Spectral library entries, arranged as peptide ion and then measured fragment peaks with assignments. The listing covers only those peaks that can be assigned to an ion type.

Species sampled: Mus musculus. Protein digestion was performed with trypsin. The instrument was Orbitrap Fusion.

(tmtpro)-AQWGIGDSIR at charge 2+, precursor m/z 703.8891
175.119 | 33 "y1",
358.210 | 12 "y3-NH3",
375.236 | 100 "y3",
376.252 | 26 "b1",
547.281 | 15 "y5",
717.392 | 26 "y7",
747.413 | 19 "b4",
1032.557 | 13 "b7"
Match confidence: almost certain, 99%

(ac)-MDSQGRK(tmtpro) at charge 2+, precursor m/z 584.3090
146.064 | 23 "a1",
174.059 | 41 "b1",
289.086 | 41 "b2",
305.215 | 34 "whole tag",
331.126 | 8 "int(DSQ)",
348.124 | 9 "a3",
358.108 | 14 "b3-H2O",
376.118 | 23 "b3",
388.147 | 6 "int(DSQG)",
429.221 | 17 "int(SQGR)",
440.272 | 100 "y5++",
451.322 | 55 "y1",
486.167 | 9 "b4-H2O",
504.178 | 7 "b4",
561.199 | 7 "b5",
575.304 | 7 "parent-H2O++",
590.397 | 10 "y2-NH3",
647.418 | 59 "y3-NH3",
689.304 | 11 "a6",
717.301 | 41 "b6",
775.476 | 10 "y4-NH3",
862.507 | 9 "y5-NH3",
994.558 | 9 "y6"
Match confidence: almost certain, 99%

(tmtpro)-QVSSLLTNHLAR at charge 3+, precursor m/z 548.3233
110.072 | 11 "H immonium",
175.119 | 25 "y1",
246.157 | 12 "y2",
248.654 | 8 "y4++",
251.151 | 11 "int(HL)",
252.109 | 9 "int(NH)",
305.215 | 18 "whole tag",
353.158 | 16 "int(TNH)",
359.241 | 23 "y3",
405.279 | 8 "a1",
433.275 | 100 "b1",
466.243 | 12 "int(LTNH)",
496.301 | 26 "y4",
532.343 | 41 "b2",
601.365 | 21 "b3-H2O",
610.344 | 22 "y5",
619.375 | 23 "b3",
678.412 | 6 "a4",
688.397 | 34 "b4-H2O",
694.366 | 15 "y6-NH3",
706.407 | 54 "b4",
711.392 | 61 "y6",
791.496 | 9 "a5",
801.484 | 7 "b5-H2O",
819.492 | 22 "b5",
824.477 | 31 "y7"
Match confidence: almost certain, 99%

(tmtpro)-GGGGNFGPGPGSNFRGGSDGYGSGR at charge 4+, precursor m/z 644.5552
120.081 | 72 "F immonium",
136.076 | 7 "Y immonium",
155.082 | 12 "int(GP)",
158.093 | 5 "y1-NH3",
175.119 | 11 "y1",
362.238 | 7 "b1",
376.195 | 10 "y4",
419.259 | 7 "b2",
476.280 | 19 "b3",
524.240 | 10 "y16+++",
533.302 | 15 "b4",
596.281 | 58 "y6",
619.351 | 13 "a5",
647.346 | 100 "b5",
708.818 | 6 "y14++",
709.324 | 7 "y14++ iso1",
737.330 | 28 "y15++",
766.420 | 12 "a6",
777.347 | 14 "y16-NH3++",
785.855 | 35 "y16++",
794.413 | 10 "b6",
814.367 | 38 "y17++",
851.437 | 22 "b7",
854.382 | 8 "y18-NH3++",
862.893 | 50 "y18++",
891.404 | 20 "y19++",
912.382 | 14 "y10"
Match confidence: almost certain, 99%

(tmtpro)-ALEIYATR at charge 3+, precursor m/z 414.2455
136.076 | 86 "Y immonium",
158.093 | 23 "y1-NH3",
175.119 | 52 "y1",
207.114 | 10 "int(YA-CO)",
235.108 | 11 "int(YA)",
259.141 | 21 "y2-NH3",
276.167 | 19 "y2",
305.215 | 38 "whole tag",
347.205 | 45 "y3",
348.258 | 37 "a1",
376.253 | 100 "b1",
461.342 | 13 "a2",
489.337 | 71 "b2",
493.241 | 10 "y4-NH3",
510.269 | 59 "y4",
590.387 | 13 "a3",
618.380 | 62 "b3",
623.353 | 16 "y5",
734.386 | 8 "y6-H2O"
Match confidence: almost certain, 99%

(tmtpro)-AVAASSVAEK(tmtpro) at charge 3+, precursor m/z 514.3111
305.216 | 11 "whole tag",
348.257 | 6 "a1",
376.253 | 27 "b1",
451.322 | 52 "y1",
475.322 | 49 "b2",
546.359 | 100 "b3",
562.352 | 5 "y2-H2O",
580.364 | 29 "y2",
617.397 | 39 "b4",
651.403 | 43 "y3",
686.418 | 35 "b5-H2O",
704.429 | 12 "b5",
750.472 | 6 "y4",
773.450 | 37 "b6-H2O",
791.460 | 11 "b6"
Match confidence: almost certain, 99%